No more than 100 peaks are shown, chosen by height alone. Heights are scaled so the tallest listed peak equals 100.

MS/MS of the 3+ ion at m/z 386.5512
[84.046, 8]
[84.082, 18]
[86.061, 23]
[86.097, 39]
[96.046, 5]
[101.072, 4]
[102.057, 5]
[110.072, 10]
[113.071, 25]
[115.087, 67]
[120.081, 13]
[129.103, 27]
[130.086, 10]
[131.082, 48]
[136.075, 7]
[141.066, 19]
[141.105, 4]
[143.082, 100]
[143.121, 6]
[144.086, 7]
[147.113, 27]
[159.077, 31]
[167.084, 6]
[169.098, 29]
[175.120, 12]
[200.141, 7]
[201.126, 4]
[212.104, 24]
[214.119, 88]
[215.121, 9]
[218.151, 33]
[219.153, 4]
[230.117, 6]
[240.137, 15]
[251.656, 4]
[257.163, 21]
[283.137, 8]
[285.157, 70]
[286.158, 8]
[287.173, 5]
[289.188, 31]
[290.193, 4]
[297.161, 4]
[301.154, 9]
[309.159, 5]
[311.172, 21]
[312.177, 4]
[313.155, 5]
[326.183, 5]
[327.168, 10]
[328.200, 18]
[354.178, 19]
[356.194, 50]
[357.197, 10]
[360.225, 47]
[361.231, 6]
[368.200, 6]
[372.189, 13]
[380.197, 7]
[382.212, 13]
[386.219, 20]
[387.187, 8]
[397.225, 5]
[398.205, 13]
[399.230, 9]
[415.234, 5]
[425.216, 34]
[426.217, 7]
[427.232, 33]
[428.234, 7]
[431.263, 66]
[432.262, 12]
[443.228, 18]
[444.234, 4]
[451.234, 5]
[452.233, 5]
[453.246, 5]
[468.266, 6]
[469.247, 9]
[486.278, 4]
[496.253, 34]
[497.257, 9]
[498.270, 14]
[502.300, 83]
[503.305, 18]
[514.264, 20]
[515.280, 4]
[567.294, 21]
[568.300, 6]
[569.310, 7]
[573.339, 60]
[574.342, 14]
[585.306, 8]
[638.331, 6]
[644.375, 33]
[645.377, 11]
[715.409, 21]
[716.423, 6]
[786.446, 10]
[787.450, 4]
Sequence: AQTAPTKTSPR, 90%
Mods: none
Formula: C48H84N16O17
Theoretical neutral mass: 1156.6200 Da
Explained intensity: 8%
Bonds covered: 4 of 10
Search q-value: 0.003
Interpreted peaks: y1 = 175.120, y7 = 786.446, b3 = 301.154, b4 = 372.189, b5 = 469.247, y4-17 = 443.228, b3-18 = 283.137, b4-18 = 354.178, b5-18 = 451.234, imm. Q-17 = 84.046, imm. K-17 = 84.082, imm. Q = 101.072, y4-17+i = 444.234, y7+i = 787.450

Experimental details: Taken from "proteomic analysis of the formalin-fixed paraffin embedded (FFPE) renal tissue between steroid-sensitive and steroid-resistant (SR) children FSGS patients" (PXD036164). The sample comes from Homo sapiens. Conditions of this sample: material: kidney biopsy, formalin-fixed paraffin-embedded; clinical group: focal segmental glomerulosclerosis (children). Cleaved with trypsin. Instrument = Q Exactive HF; fragmentation = HCD.